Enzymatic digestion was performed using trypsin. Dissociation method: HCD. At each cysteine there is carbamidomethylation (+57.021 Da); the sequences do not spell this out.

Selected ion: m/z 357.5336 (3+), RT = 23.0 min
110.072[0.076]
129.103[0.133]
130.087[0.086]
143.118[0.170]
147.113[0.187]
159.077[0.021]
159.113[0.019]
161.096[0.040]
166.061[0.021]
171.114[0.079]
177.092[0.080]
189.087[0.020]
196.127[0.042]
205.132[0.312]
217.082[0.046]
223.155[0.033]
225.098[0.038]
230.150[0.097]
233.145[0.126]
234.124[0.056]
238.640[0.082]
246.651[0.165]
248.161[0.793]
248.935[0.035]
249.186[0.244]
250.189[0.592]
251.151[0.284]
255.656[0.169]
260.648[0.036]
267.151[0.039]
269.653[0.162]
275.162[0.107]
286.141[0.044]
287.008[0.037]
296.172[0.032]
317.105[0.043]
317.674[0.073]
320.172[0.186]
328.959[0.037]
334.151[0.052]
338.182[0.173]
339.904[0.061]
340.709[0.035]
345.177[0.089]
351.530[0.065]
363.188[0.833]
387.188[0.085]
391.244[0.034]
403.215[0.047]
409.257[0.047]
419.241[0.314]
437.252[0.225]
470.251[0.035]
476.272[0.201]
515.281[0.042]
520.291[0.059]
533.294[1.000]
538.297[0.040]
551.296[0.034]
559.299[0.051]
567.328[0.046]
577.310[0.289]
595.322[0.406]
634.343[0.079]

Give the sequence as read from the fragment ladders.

Charge 3+ and m/z 357.5336 put the neutral mass of the precursor at 1069.579 Da.

y fragments, read from the C-terminus, starting with one water and one proton (19.018):
y1 147.113: +128.095 = K
y2 248.161: +101.048 = T
y3 363.188: +115.027 = D
y4 476.272: +113.084 = L/I
y5 533.294: +57.022 = G
y6 634.343: +101.049 = T
Delta mass, final y ion to intact peptide (MH+): 436.24 = a stretch of undetermined residues

The b-ion series, read from the N-terminus, with a start of 1.007 (one proton):
b2 251.151: +250.144 = a gap, perhaps H + L/I
b3 338.182: +87.031 = S
b4 437.252: +99.070 = V
b5 538.297: +101.045 = T
b6 595.322: +57.025 = G

Reading, N- to C-terminus: <250.144>SVTGLDTK (unresolved stretches are given as masses). L stands for leucine or isoleucine, which have the same mass.

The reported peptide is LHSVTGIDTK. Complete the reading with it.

250.144: LH, 250.143 by calculation
The peptide's calculated mass is 1069.577 Da.

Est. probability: 99%
Fragment assignments:
immonium H	110.072
y1-H2O	129.103
y1-NH3	130.087
GI-CO internal	143.118
y1	147.113
TG internal	159.077
GI internal	171.114
DT-CO internal	189.087
DT internal	217.082
a2	223.155
HS internal	225.098
y2-H2O	230.150
y4^2	238.640
y2	248.161
b2	251.151
b5-H2O^2	260.648
y5^2	267.151
b5^2	269.653
GID internal	286.141
y6^2	317.674
b3-H2O	320.172
b3	338.182
y3-H2O	345.177
prec-H2O^3	351.530
y3	363.188
TGID internal	387.188
b8-H2O^2	403.215
a4	409.257
b4-H2O	419.241
b4	437.252
y9-H2O^2	470.251
y4	476.272
y5-H2O	515.281
b5-H2O	520.291
y5	533.294
b5	538.297
a6	567.328
b6-H2O	577.310
b6	595.322
y6	634.343